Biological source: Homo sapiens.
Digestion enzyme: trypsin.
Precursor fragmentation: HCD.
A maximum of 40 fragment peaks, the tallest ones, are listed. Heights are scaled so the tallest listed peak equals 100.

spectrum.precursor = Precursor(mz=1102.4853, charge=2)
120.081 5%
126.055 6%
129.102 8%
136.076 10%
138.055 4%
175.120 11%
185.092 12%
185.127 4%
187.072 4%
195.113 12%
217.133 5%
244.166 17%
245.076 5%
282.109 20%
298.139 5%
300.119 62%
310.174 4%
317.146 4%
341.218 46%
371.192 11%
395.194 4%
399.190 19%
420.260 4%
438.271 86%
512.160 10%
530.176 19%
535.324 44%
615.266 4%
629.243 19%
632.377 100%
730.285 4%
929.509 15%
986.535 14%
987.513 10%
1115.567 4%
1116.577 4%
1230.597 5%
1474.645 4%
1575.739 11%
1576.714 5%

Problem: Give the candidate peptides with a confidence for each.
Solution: DDPSDVTDEDEGPAEPPPPPK
How sure: confident

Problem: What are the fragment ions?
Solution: 129.102 is y1-H2O, 185.092 is int. PS, 187.072 is int. EG, 195.113 is int. PP, 244.166 is y2, 245.076 is int. DE, 298.139 is int. PAE, 300.119 is a3, 341.218 is y3, 395.194 is int. PAEP, 399.190 is int. PSDV, 420.260 is y4-H2O, 438.271 is y4, 512.160 is b5-H2O, 530.176 is b5, 535.324 is y5, 615.266 is int. PSDVTD, 629.243 is b6, 632.377 is y6, 730.285 is b7, 929.509 is y9, 986.535 is y10, 1115.567 is y11, 1116.577 is y11 M+1, 1230.597 is y12, 1575.739 is y15

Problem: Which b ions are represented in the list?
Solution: b5, b6 and b7.

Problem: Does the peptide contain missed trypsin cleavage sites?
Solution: No, none.